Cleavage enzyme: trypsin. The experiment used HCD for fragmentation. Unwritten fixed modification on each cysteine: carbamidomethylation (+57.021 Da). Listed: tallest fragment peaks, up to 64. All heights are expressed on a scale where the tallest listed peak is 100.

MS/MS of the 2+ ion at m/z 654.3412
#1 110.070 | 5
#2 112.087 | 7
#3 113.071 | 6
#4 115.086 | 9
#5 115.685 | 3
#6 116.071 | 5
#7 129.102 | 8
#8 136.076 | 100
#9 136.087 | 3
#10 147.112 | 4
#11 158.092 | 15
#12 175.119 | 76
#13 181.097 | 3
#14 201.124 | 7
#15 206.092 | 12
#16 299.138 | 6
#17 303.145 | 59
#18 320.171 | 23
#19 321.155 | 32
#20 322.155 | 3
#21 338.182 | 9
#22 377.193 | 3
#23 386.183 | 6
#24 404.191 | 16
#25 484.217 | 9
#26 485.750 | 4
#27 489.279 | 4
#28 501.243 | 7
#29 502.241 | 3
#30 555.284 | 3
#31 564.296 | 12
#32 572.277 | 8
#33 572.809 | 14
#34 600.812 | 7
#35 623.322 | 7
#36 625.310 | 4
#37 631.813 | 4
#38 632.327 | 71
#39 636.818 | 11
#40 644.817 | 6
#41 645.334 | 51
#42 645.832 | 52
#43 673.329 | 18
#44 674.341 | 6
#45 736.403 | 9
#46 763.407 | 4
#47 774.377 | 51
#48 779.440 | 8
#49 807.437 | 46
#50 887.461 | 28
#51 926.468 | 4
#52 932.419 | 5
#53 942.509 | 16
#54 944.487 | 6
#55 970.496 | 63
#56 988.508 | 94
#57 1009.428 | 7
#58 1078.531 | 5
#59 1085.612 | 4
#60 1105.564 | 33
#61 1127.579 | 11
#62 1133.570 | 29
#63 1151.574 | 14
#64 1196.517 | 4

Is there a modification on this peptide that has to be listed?
No modification to report.

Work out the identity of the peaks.
175.119 (y1 +R); 338.182 (y2 +Y); 501.243 (y3 +Y); 572.277 (y4 +A); 673.329 (y5 +T); 774.377 (y6 +T); 887.461 (y7 +I); 988.508 (y8 +T); 572.809 (y9++ +R); 320.171 (b2 +YR); 736.403 (b6); 807.437 (b7 +A); 970.496 (b8 +Y); 485.750 (b8++); 1133.570 (b9 +Y); 158.092 (y1-NH3); 321.155 (y2-NH3); 484.217 (y3-NH3); 1127.579 (y9-NH3); 564.296 (y9-NH3++); 303.145 (b2-NH3); 404.191 (b3-NH3); 779.440 (a7); 942.509 (a8); 1105.564 (a9); 645.334 (parent-H2O++); 645.832 (parent-NH3++); 112.087 (R-NH3 immonium); 136.076 (Y immonium)

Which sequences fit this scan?
1) YRTITTAYYR, probability 0.99